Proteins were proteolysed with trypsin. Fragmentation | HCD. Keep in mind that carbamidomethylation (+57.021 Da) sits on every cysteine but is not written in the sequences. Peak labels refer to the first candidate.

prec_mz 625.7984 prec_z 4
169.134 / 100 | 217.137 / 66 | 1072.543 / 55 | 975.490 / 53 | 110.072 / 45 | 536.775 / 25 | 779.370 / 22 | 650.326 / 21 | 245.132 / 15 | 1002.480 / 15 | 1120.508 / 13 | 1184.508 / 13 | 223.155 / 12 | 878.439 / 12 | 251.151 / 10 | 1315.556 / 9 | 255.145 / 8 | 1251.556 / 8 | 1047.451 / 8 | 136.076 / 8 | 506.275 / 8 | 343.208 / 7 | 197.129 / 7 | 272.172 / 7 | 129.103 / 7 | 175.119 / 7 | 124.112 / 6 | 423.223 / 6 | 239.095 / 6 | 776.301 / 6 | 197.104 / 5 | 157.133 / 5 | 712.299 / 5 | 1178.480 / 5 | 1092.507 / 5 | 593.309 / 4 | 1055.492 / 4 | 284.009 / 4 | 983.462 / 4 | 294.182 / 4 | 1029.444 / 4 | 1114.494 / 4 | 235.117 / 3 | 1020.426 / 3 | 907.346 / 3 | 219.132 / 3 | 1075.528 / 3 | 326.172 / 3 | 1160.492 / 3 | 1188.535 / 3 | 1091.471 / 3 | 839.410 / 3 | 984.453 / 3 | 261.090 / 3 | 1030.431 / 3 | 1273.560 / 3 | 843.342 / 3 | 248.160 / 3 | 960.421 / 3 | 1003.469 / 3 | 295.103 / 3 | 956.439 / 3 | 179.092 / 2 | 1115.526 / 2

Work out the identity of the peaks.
{"y1 +R": 175.119, "y2 +P": 272.172, "y3 +A": 343.208, "y4 +Y": 506.275, "y5 +S": 593.309, "y6 +G": 650.326, "y7 +E": 779.370, "y8 +V": 878.439, "y9 +P": 975.490, "y10 +P": 1072.543, "y10++": 536.775, "b2 +LM": 245.132, "b8": 1020.426, "y2-NH3": 255.145, "y19-NH3++": 1055.492, "b11-H2O": 1273.560, "a2": 217.137, "PV-CO internal": 169.134, "PV internal": 197.129, "HP internal": 235.117, "ME internal": 261.090, "PPV internal": 294.182, "PVE internal": 326.172, "PPVE internal": 423.223, "imm H": 110.072, "imm Y": 136.076}

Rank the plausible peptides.
LMENM[Oxidation]RNDIASHPPVEGSYAPR (98%)

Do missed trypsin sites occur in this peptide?
Count: 1. Location: after R6.

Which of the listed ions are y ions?
y1, y2, y3, y4, y5, y6, y7, y8, y9 and y10.

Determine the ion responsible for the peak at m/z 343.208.
m/z 343.208 corresponds to y3, i.e. the last 3 residues (APR), charge 1+.

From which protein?
Staphylococcal nuclease domain-containing protein 1 (SND1, Q7KZF4), residues 710 to 731.